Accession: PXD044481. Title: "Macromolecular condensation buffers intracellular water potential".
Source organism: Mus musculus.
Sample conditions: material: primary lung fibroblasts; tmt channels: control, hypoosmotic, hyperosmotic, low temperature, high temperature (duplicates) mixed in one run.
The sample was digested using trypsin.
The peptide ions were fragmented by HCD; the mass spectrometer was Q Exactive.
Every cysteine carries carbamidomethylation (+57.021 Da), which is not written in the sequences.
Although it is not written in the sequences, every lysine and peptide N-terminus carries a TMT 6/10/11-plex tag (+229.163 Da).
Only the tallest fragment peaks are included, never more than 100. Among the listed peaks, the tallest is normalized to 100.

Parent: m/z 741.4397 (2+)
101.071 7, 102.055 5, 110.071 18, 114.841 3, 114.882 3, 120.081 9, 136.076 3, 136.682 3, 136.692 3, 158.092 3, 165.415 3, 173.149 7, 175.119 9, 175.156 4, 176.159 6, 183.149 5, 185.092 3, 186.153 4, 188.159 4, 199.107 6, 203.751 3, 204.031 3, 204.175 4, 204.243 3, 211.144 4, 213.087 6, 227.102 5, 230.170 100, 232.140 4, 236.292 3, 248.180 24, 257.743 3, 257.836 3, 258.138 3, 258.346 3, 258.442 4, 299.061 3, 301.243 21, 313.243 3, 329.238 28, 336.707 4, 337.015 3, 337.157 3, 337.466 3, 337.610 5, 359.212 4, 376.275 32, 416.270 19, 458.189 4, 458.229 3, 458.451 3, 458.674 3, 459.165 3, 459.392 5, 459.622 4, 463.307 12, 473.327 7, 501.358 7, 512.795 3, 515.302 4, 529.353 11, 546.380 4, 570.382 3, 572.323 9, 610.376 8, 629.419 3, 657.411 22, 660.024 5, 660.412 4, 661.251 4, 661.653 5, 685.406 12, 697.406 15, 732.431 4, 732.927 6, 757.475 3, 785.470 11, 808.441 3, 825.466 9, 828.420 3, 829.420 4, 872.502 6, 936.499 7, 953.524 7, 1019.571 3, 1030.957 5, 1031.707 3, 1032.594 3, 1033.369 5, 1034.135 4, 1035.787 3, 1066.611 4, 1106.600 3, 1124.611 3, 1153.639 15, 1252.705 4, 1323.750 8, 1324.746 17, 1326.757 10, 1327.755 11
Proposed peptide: VSLQQSFSK 99%
Modifications: only the fixed ones | Calculated mass: 1480.8655 Da | Precursor mass error: -0.5 ppm | Bonds covered: 8 of 8 | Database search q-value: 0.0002 | Protein match: Disco-interacting protein 2 homolog B (Dip2b, Q3UH60) | Protein's organism: Mus musculus | Precursor neutral mass: 1480.865 Da | Order not fixed by the main ion series: none
What each peak is: 101.071 immonium Q, 120.081 immonium F, 230.170 tag ion, 301.243 a1, 329.238 b1, 376.275 y1, 416.270 b2, 463.307 y2, 501.358 a3, 529.353 b3, 610.376 y3, 629.419 a4, 657.411 b4, 697.406 y4, 732.431 precursor-H2O^2, 732.927 precursor-NH3^2, 757.475 a5, 785.470 b5, 808.441 y5-NH3, 825.466 y5, 872.502 b6, 936.499 y6-NH3, 953.524 y6, 1019.571 b7, 1066.611 y7, 1106.600 b8, 1153.639 y8